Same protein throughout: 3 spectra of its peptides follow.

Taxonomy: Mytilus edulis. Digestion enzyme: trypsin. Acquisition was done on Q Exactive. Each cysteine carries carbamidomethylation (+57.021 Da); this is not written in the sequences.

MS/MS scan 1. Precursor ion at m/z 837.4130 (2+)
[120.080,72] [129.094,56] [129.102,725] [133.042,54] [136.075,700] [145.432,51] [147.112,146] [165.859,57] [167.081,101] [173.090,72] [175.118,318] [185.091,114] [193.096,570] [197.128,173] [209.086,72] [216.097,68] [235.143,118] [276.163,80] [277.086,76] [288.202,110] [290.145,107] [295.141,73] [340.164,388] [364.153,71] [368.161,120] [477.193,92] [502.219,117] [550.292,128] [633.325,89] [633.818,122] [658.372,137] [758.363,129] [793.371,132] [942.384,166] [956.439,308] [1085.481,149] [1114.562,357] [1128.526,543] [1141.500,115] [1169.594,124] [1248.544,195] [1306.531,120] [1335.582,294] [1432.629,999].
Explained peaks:
y1 +R	175.118
y4 +EVF	550.292
y6 +QD	793.371
y7 +Y	956.439
y8 +E	1085.481
y9 +Y	1248.544
y10 +S	1335.582
y11 +P	1432.629
internal PSYE	477.193
imm(F)	120.080
imm(Y)	136.075
Possible identities:
- LKPSYEYQDEVFR [99%]

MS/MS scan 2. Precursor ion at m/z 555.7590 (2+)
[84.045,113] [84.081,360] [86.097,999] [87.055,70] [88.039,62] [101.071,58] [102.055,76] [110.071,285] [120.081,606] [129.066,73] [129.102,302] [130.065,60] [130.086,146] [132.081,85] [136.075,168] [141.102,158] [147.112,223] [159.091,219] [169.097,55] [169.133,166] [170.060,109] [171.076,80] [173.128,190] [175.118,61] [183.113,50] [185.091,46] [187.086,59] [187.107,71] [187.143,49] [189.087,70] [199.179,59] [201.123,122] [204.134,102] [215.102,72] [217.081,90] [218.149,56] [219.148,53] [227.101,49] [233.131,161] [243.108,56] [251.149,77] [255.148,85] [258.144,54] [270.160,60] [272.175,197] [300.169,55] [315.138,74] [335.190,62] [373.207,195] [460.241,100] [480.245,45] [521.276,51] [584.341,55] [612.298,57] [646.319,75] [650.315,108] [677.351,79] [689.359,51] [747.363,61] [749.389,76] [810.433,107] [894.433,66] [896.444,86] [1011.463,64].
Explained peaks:
y1 +K	147.112
y3 +PE	373.207
y4 +S	460.241
y5 +W	646.319
y6 +T	747.363
y7 +F	894.433
b2 +TD	217.081
y1-H2O	129.102
y1-NH3	130.086
y2-H2O	258.144
a2	189.087
imm(E-H2O)	84.045
imm(K-NH3)	84.081
imm(D)	88.039
imm(E)	102.055
imm(F)	120.081
imm(W)	159.091
Possible identities:
- TDFTWSPEK [99%]

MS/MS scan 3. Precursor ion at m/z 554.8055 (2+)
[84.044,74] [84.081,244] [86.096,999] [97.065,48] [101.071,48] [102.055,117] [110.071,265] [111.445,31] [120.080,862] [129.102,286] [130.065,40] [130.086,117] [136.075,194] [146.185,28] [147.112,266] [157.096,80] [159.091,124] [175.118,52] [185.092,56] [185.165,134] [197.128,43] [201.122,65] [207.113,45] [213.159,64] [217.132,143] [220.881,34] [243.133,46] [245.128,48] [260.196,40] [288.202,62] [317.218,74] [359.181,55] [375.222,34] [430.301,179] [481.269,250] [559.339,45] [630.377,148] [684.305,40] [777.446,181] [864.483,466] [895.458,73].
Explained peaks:
y1 +K	147.112
y2 +L	260.196
y3 +G	317.218
y4 +L	430.301
y5 +E	559.339
y6 +A	630.377
y7 +F	777.446
y8 +S	864.483
y9 2+ +P	481.269
b2 +FP	245.128
y1-H2O	129.102
y1-NH3	130.086
a2	217.132
internal PS-CO	157.096
internal PS	185.092
internal EL	243.133
imm(E-H2O)	84.044
imm(K-NH3)	84.081
imm(L/I)	86.096
imm(E)	102.055
imm(F)	120.080
Possible identities:
- FPSFAELGLK [99%]

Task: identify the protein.
Nitric oxide synthase 1 (MEDL_64768, A0A8S3VI22).

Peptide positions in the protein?
FPSFAELGLK (536-545), LKPSYEYQDEVFR (685-697), TDFTWSPEK (945-953).

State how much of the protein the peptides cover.
Together they cover 32 out of 1422 residues (2%).